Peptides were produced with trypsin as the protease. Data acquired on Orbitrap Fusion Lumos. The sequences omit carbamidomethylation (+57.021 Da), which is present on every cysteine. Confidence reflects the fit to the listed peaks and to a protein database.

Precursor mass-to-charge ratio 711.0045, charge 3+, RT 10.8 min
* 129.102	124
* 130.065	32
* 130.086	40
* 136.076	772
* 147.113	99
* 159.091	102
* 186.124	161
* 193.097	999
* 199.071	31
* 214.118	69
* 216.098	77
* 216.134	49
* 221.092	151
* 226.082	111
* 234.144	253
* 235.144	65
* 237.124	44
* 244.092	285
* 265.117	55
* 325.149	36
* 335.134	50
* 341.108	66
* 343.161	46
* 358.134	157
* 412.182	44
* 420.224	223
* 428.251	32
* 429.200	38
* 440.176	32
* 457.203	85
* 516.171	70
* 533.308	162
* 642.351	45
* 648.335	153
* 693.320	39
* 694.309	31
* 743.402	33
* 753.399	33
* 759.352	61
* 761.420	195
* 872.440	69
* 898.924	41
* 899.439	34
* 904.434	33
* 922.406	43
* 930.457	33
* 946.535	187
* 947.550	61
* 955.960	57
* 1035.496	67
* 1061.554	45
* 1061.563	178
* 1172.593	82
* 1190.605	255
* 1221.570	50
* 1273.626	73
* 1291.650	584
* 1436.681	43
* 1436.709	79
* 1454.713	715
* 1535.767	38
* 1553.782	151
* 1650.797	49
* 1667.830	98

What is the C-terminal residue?
K, lysine.

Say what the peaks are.
147.113 y1; 234.144 y2; 420.224 y3; 533.308 y4; 648.335 y5; 761.420 y6; 946.535 y8; 1061.563 y9; 1190.605 y10; 1291.650 y11; 1454.713 y12; 1553.782 y13; 1667.830 y14; 955.960 y16 2+; 221.092 b2; 335.134 b3; 129.102 y1-H2O; 130.086 y1-NH3; 216.134 y2-H2O; 743.402 y6-H2O; 1172.593 y10-H2O; 1436.709 y12-H2O; 1535.767 y13-H2O; 1650.797 y14-NH3; 193.097 a2; 186.124 int. GK; 214.118 int. NV; 216.098 int. NE-CO; 226.082 int. NE-H2O; 237.124 int. YT-CO; 244.092 int. NE; 265.117 int. YT; 325.149 int. ENV-H2O; 343.161 int. ENV; 358.134 int. NEN; 457.203 int. NENV; 136.076 Y immonium; 159.091 W immonium

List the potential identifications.
GYNENVYTEDGKLDIWSK (very strong, 99%)